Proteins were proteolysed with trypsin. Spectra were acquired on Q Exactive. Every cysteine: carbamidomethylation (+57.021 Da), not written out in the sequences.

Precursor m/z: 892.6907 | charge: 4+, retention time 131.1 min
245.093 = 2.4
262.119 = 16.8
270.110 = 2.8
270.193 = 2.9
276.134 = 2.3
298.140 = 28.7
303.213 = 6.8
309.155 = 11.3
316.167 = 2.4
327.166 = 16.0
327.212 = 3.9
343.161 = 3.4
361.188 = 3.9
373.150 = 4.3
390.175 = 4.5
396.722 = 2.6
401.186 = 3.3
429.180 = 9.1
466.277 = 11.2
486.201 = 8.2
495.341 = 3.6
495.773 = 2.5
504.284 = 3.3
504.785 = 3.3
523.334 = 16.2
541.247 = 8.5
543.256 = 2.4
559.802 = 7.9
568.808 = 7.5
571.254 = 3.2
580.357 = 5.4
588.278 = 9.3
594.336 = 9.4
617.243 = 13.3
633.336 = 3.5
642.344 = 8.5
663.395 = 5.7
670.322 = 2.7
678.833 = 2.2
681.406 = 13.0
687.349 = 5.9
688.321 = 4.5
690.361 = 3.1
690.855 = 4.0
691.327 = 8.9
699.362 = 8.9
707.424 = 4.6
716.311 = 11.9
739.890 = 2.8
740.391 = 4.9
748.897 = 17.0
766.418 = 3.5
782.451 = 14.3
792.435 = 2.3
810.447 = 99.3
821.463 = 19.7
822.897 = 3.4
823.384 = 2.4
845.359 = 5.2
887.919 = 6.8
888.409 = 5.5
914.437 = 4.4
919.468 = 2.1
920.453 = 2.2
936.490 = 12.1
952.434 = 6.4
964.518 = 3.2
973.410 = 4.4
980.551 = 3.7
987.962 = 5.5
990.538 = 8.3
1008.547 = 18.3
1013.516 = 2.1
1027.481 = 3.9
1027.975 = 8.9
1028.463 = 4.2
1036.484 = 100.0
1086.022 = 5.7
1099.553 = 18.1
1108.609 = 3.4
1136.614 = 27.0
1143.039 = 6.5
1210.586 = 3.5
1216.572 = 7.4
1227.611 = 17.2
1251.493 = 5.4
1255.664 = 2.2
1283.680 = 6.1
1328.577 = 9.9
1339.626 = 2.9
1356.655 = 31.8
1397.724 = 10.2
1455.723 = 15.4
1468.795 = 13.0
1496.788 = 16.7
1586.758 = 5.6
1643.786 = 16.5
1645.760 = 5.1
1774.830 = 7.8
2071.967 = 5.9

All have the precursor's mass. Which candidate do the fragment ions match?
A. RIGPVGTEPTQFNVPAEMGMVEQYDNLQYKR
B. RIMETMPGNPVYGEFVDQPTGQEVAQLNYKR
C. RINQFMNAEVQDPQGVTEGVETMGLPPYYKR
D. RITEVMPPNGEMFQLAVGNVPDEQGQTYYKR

(A)
Matched b and y ions per candidate: 38 for A, 5 for B, 5 for C and 4 for D.

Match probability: 99%
Peak identities: {"y2": 303.21, "y3": 466.28, "y4": 594.34, "y5": 707.42, "y6": 821.46, "y7": 936.49, "y8": 1099.55, "y9": 1227.61, "y10": 1356.66, "y10^2": 678.83, "y11": 1455.72, "y12": 1586.76, "y13": 1643.79, "y14": 1774.83, "y14^2": 887.92, "y15^2": 952.43, "y16^2": 987.96, "y17": 2071.97, "y17^2": 1036.48, "y17^3": 691.33, "y18^2": 1086.02, "y19^2": 1143.04, "y20^2": 1216.57, "b2": 270.19, "b3": 327.21, "b5": 523.33, "b6": 580.36, "b7": 681.41, "b8": 810.45, "b10": 1008.55, "b11": 1136.61, "b11^2": 568.81, "b12": 1283.68, "b12^2": 642.34, "b13": 1397.72, "b13^2": 699.36, "b14": 1496.79, "b14^2": 748.90, "y7-NH3": 919.47, "y9-NH3": 1210.59, "y10-NH3": 1339.63, "y10-NH3^2": 670.32, "y17-H2O^2": 1027.48, "y17-NH3^2": 1027.98, "b7-H2O": 663.40, "b8-H2O": 792.44, "b8-H2O^2": 396.72, "b10-H2O": 990.54, "b10-H2O^2": 495.77, "b11-H2O^2": 559.80, "b12-H2O^2": 633.34, "b13-H2O^2": 690.36, "b13-NH3^2": 690.86, "b14-H2O^2": 739.89, "b14-NH3^2": 740.39, "a5": 495.34, "a8": 782.45, "a10": 980.55, "a11": 1108.61, "a14": 1468.80, "FN internal": 262.12, "QF internal": 276.13, "PAE internal": 298.14, "PTQ-H2O internal": 309.16, "PTQ internal": 327.17, "DNL internal": 343.16, "FNV internal": 361.19, "QFN internal": 390.18, "PAEM internal": 429.18, "PAEMG internal": 486.20, "PTQFN internal": 588.28, "PAEMGM internal": 617.24, "PTQFNV internal": 687.35}